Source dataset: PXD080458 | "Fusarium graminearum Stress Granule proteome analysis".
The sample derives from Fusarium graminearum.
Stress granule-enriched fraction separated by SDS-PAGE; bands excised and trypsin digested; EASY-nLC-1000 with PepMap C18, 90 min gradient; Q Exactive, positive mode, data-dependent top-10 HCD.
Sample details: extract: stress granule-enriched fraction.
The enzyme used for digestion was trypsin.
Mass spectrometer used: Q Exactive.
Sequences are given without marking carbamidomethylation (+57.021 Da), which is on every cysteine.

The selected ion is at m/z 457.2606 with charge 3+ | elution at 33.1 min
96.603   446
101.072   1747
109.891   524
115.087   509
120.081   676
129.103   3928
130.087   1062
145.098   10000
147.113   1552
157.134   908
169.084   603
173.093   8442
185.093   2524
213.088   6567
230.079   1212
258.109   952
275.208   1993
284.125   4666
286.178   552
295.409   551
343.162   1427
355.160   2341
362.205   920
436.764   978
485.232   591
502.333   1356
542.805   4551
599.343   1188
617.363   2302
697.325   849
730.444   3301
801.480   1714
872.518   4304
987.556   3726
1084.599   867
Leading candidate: TAIPDAAIDNIKK 99%
Chemical formula: C60H104N16O20
Precursor error: -1.0 ppm
Explained intensity: 91%
Cleavages seen: 10 of 12
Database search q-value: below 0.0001
Protein match: Isocitrate dehydrogenase [NAD] subunit 2, mitochondrial (FUG_LOCUS187906, A0A2H3FRB4)
Protein positions: 96-108
Protein's organism: Gibberella zeae
Precursor neutral mass: 1368.760 Da
Stretches of unproven order: T1-A2, N10-I11
Peaks accounted for: y1-H2O (129.10) | y1-NH3 (130.09) | a2 (145.10) | y1 (147.11) | b2 (173.09) | int. PD-CO (185.09) | int. PD (213.09) | int. DN (230.08) | int. DAA (258.11) | y2 (275.21) | int. PDA (284.13) | b3 (286.18) | int. IDN (343.16) | int. PDAA (355.16) | y10+++ (362.21) | y8++ (436.76) | y4 (502.33) | y10++ (542.81) | y11++ (599.34) | y5 (617.36) | y6 (730.44) | y7 (801.48) | y8 (872.52) | y9 (987.56) | y10 (1084.60)